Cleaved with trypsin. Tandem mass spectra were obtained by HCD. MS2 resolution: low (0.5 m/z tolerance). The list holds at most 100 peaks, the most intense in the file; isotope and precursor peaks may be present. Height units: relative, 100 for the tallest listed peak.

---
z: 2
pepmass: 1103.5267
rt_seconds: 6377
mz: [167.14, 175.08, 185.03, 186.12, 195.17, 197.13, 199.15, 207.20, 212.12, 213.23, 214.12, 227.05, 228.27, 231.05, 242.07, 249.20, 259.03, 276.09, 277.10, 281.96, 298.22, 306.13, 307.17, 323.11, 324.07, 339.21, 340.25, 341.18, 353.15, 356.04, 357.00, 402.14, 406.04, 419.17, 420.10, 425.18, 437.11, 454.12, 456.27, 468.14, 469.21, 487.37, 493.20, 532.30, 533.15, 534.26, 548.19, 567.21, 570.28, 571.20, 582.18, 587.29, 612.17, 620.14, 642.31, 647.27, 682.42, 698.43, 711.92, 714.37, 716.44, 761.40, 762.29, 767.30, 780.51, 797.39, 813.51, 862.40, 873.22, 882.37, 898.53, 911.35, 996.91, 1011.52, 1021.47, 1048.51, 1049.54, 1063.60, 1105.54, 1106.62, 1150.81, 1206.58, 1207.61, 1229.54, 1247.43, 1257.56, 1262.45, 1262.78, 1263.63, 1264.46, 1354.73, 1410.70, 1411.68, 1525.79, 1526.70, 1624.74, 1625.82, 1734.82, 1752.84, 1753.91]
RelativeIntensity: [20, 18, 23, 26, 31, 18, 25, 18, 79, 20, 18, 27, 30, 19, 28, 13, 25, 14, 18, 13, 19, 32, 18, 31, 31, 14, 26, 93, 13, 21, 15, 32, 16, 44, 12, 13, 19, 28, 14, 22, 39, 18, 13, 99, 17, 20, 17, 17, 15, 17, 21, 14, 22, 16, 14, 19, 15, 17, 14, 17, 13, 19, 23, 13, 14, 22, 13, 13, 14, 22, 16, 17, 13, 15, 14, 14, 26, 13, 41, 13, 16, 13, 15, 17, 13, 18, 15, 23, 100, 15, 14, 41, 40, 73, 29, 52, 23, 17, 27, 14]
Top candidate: NPELQVDFGTGTGEGGDIPFR
P(correct): 99%
Other candidates: none in contention
PTMs: none
Elemental formula: C96H144N26O34
Explained intensity: 43%
Order taken from the database: N1-P2, T12-E14, P19-F20
What each peak is: 175.08 = y1; 195.17 = b2-NH3; 212.12 = b2; 323.11 = b3-H2O; 341.18 = b3; 419.17 = y3; 420.10 = y3 13C; 454.12 = b4; 532.30 = y4; 533.15 = y4 13C; 582.18 = b5; 647.27 = y5; 761.40 = y7; 1048.51 = y10; 1105.54 = y11; 1106.62 = y11 13C; 1206.58 = y12; 1263.63 = y13; 1264.46 = y13 13C; 1410.70 = y14; 1411.68 = y14 13C; 1525.79 = y15; 1526.70 = y15 13C; 1624.74 = y16; 1625.82 = y16 13C; 1734.82 = y17-H2O; 1752.84 = y17; 1753.91 = y17 13C